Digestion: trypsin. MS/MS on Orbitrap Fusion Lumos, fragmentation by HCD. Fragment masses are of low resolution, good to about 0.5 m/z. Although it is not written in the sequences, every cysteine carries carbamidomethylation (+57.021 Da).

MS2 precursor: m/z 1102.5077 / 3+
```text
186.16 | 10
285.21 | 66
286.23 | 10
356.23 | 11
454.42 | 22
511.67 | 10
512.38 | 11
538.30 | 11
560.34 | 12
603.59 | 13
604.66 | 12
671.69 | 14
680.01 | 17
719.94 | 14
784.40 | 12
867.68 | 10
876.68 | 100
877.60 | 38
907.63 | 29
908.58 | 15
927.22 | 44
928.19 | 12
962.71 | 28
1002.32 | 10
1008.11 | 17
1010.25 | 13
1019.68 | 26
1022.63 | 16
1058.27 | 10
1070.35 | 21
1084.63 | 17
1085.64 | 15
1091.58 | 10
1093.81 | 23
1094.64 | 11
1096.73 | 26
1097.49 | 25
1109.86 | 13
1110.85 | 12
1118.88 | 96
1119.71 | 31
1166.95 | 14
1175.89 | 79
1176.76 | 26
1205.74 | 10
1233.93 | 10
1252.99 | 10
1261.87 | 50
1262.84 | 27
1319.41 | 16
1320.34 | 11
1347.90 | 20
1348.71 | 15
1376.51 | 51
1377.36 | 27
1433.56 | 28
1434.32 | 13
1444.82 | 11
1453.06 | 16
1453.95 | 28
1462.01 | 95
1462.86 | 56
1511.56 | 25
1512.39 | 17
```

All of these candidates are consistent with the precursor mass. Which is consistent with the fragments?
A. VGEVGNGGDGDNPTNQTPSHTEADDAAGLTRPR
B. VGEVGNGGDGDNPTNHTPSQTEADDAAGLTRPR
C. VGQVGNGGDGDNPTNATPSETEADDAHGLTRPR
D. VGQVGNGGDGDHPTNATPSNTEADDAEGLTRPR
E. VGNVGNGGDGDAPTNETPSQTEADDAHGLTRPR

Result: C, VGQVGNGGDGDNPTNATPSETEADDAHGLTRPR. For the b and y ions, the match counts are 3 for A, 2 for B, 23 for C, 13 for D and 7 for E.

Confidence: confident
Peak labels: b3 at 285.21; y8++ at 454.42; b6-NH3 at 538.30; y13++ at 719.94; y16-H2O++ at 867.68; y16++ at 876.68; y8 at 907.63; y8 iso1 at 908.58; y17++ at 927.22; y18++ at 962.71; y30+++ at 1008.11; y19++ at 1019.68; y9 at 1022.63; y20++ or b12 at 1070.35; precursor-H2O+++ at 1096.73; y21++ at 1118.88; y22++ at 1175.89; y24++ at 1261.87; y25++ at 1319.41; y26++ at 1347.90; y27++ at 1376.51; y28++ at 1433.56; y29++ at 1462.01; y30++ at 1511.56